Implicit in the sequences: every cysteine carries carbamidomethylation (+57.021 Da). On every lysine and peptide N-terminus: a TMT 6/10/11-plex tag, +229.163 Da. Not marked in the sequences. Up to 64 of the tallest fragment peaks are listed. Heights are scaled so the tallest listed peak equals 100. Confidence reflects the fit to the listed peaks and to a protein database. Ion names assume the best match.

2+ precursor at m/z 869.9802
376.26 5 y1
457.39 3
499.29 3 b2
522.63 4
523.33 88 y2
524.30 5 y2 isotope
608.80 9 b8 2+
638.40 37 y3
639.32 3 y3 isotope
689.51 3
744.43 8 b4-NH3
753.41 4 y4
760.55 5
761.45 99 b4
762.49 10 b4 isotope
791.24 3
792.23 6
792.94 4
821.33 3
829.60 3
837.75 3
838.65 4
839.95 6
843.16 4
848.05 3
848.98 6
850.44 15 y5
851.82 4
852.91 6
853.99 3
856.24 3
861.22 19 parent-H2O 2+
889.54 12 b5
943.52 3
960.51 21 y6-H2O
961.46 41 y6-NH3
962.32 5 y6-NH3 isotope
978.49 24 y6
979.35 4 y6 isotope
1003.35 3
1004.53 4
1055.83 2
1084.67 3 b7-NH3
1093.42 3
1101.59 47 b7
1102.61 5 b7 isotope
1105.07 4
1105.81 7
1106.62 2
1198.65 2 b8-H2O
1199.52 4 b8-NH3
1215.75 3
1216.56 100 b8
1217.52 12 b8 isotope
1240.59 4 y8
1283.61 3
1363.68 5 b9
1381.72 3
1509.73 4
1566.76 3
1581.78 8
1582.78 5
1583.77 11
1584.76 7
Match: LRFDQPDDFK (99%)
Modified residues: only the fixed ones
Formula: C74[13C]8H125N17[15N]2O22
Bond coverage: 7 of 9
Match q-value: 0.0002
Protein's organism: Homo sapiens
Measured neutral mass: 1737.946 Da

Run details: Origin (species): Homo sapiens. Digestion was done with trypsin. These are CID spectra acquired on Orbitrap Fusion. Expect fragment mass errors of up to 0.5 m/z.